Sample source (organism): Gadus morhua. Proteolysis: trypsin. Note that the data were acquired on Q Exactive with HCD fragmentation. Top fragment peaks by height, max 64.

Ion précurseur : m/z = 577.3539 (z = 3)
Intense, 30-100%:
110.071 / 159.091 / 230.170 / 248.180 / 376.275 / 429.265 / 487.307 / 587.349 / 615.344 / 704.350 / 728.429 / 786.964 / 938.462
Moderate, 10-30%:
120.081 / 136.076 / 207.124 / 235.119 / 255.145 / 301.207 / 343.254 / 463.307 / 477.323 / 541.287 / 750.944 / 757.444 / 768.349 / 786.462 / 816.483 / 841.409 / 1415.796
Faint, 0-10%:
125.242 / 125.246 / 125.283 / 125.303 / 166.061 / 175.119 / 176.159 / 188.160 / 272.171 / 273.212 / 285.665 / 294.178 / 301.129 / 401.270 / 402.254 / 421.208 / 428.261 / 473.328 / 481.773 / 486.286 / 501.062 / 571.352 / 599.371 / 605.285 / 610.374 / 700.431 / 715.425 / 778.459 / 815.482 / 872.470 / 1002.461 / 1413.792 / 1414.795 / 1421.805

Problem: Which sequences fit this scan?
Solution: (+229.16)-ATVK(+229.16)DFFSK(+229.16)
ID confidence: 0.99

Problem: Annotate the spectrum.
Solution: tag ion 230.170 | b5++ 487.307 | y1 376.275 | y4 757.444 | b1 301.207 | F immonium 120.081 | y2 463.307 | a3 473.328 | y3 610.374 | y8++ 715.425 | b2 402.254 | a1 273.212 | y5 872.470 | prec-H2O+++ 571.352

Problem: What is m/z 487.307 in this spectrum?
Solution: Ion: b5++. m/z: 487.307. Corresponds to the first 5 residues (ATVKD), charge 2+.